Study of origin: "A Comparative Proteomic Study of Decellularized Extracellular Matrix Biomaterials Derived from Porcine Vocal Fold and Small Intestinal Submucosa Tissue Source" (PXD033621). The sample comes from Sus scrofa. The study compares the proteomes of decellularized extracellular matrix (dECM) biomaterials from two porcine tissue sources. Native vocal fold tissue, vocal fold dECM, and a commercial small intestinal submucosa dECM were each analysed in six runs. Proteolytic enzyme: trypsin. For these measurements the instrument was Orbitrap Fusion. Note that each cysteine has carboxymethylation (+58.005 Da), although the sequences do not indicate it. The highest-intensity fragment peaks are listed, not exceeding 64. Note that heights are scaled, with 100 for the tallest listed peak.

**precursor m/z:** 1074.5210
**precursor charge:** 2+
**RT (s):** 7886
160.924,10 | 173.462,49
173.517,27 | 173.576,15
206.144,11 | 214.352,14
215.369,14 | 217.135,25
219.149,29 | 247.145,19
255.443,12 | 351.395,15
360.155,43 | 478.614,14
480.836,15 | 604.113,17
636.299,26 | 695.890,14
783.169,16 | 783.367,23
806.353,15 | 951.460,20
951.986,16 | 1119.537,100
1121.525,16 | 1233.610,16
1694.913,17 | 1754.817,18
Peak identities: 219.149 a2; 247.145 b2; 360.155 int(PFD); 636.299 int(PFDYL); 951.460 y8; 1119.537 y10; 1754.817 y15
Match: FVFPFDYLPAEQVCTVSK
Confidence: 0.60
Runners-up: none of these - 0.40
Observed mass: 2147.027 Da